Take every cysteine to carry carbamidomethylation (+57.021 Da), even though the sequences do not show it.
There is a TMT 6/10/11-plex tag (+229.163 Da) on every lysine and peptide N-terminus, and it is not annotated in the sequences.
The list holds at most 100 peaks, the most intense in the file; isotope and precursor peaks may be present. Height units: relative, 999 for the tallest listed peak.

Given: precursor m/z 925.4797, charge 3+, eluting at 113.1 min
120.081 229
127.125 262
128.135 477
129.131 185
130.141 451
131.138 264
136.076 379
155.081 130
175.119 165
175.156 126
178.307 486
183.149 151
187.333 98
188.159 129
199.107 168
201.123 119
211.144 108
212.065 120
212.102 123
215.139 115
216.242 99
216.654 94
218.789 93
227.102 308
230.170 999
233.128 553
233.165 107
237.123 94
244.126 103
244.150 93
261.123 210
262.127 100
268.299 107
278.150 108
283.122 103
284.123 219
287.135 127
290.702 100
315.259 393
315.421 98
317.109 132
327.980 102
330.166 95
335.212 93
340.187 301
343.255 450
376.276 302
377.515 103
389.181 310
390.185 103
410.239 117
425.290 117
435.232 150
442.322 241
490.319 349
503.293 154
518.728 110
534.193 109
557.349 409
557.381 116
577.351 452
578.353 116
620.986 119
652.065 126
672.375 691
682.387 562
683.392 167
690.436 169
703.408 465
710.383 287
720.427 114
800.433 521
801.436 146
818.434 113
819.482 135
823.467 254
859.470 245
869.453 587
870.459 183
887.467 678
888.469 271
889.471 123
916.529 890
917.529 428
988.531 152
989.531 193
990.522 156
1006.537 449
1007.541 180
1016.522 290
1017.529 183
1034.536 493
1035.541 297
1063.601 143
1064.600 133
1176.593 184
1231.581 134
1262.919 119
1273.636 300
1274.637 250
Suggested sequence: IVDDQSFPYQSTTFPELSNK (confidence 99%)
PTMs: only the fixed ones; Formula: C120[13C]8H194N26[15N]2O40; Theoretical neutral mass: 2773.4216 Da; Precursor mass error: -1.6 ppm; Explained intensity: 59%; Bonds covered: 14 of 19; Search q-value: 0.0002; Taxon: Mus musculus; Specificity: one end was not made by the enzyme; Residues the ladder does not order: P8-T13
Ion assignments:
- 230.170: cleaved tag
- 916.529: y6
- 672.375: b4
- 887.467: b6
- 869.453: b6-H2O
- 800.433: b5
- 1034.536: b7
- 128.135: tag reporter
- 577.351: y3
- 130.141: tag reporter
- 343.255: b1
- 1006.537: a7
- 917.529: y6 iso1
- 557.349: b3
- 315.259: a1
- 136.076: immonium Y
- 490.319: y2
- 389.181: int PYQ
- 376.276: y1
- 340.187: int PEL
- 1035.541: b7 iso1
- 1016.522: b7-H2O
- 888.469: b6 iso1
- 131.138: tag reporter
- 127.125: tag reporter
- 859.470: a6
- 442.322: b2
- 120.081: immonium F
- 129.131: tag reporter
- 870.459: b6-H2O iso1
- 1017.529: b7-H2O iso1
- 1007.541: a7 iso1
- 690.436: y4
- 801.436: b5 iso1
- 1063.601: y7
- 819.482: y5
- 1064.600: y7 iso1
- 889.471: b6 iso2
- 410.239: y5^2+
- 578.353: y3 iso1
- 390.185: int PYQ iso1
- 330.166: int ELS

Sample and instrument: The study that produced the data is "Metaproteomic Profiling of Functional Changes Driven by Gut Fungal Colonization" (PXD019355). Organism(s): Mus musculus. Gnotobiotic mice were colonized with a bacterial consortium, a fungal consortium, both, or kept germ-free to study how gut fungi change the host proteome. Jejunal tissue was analysed with TMT 6-plex labelling, with several samples mixed in each run. Experimental condition: material: jejunal tissue. Proteins were digested with trypsin. Instrument = Orbitrap Fusion Lumos; fragmentation = HCD.